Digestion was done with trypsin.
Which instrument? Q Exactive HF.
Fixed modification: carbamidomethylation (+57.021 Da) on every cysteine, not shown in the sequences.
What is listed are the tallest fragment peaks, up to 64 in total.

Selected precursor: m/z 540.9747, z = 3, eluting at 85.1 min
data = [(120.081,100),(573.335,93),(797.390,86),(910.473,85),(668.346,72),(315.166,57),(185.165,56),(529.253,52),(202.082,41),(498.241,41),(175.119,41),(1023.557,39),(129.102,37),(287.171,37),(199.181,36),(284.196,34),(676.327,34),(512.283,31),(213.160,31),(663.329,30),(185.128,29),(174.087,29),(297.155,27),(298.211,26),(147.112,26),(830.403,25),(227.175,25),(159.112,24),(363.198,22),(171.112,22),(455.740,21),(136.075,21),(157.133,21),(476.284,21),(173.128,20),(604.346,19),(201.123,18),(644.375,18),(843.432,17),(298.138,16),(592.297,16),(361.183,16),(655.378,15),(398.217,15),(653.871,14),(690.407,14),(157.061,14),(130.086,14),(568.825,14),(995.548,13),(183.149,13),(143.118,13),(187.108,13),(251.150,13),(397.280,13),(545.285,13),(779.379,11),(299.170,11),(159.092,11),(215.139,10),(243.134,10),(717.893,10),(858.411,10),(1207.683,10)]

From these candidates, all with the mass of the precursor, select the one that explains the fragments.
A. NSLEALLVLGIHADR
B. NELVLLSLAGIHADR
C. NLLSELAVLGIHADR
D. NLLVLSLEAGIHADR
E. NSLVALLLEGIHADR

Which one? E, NSLVALLLEGIHADR.

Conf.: 99%
Peaks accounted for: 174.087 a2, 175.119 y1, 202.082 b2, 284.196 LVA internal, 287.171 a3, 297.155 b3-18, 298.138 b3-17, 298.211 ALL internal, 315.166 b3, 361.183 y3, 397.280 LVAL internal, 455.740 y8^2, 498.241 y4, 512.283 y9^2, 568.825 y10^2, 604.346 y11^2, 653.871 y12^2, 668.346 y6, 779.379 y7-18, 797.390 y7, 910.473 y8, 1023.557 y9, 1207.683 y11